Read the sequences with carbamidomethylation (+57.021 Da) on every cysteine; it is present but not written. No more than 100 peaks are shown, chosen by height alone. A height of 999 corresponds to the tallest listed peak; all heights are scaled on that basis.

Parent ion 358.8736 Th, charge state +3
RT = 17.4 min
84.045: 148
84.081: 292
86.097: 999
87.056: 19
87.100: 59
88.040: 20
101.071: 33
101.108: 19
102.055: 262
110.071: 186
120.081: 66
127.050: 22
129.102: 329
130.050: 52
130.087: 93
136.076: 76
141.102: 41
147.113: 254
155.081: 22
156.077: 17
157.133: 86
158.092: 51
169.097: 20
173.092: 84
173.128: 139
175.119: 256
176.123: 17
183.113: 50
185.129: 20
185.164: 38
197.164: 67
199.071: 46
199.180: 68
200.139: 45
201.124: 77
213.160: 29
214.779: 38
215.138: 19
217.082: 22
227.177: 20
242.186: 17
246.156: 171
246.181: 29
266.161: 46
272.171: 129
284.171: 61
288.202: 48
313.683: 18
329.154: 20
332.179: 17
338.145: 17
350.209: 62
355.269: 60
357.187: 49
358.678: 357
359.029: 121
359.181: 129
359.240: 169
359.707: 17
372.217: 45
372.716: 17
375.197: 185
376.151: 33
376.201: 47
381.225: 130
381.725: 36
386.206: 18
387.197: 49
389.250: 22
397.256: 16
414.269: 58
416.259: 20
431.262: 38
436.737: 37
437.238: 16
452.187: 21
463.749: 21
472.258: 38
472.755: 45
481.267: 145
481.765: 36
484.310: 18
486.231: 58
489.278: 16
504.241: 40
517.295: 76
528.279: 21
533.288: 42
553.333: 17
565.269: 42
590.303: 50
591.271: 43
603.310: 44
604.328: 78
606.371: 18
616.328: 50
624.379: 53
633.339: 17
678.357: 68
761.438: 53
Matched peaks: 84.045 = imm(E-H2O); 84.081 = imm(K-NH3); 86.097 = imm(L/I); 87.056 = imm(N); 87.100 = imm(L/I) M+1; 101.108 = imm(K); 102.055 = imm(E); 110.071 = imm(H); 129.102 = y(1)-H2O; 130.087 = y(1)-NH3; 147.113 = y(1); 157.133 = a(2); 185.129 = b(2); 266.161 = y(2)-H2O; 284.171 = y(2); 338.145 = int AEH; 381.225 = y(6)++; 381.725 = y(6)++ M+1; 397.256 = y(3); 436.737 = y(7)-H2O++; 437.238 = y(7)-H2O++ M+1; 452.187 = int AEHN; 472.258 = y(8)-H2O++; 472.755 = y(8)-NH3++; 481.267 = y(8)++; 481.765 = y(8)++ M+1; 565.269 = b(5); 624.379 = y(5); 678.357 = b(6); 761.438 = y(6)
Proposed peptide: IAEHNLLHK
Certainty: 0.99
Next best: none
Modified residues: none | Precursor error: +0.7 ppm | Share of listed intensity explained: 48% | Species: Nasonia vitripennis | Observed mass: 1073.599 Da | Residues whose order the peaks leave open: none

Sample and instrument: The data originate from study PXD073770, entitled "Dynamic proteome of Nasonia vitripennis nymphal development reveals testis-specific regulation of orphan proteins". This sample is of Nasonia vitripennis origin. The protease here was trypsin. Measured on Q Exactive HF.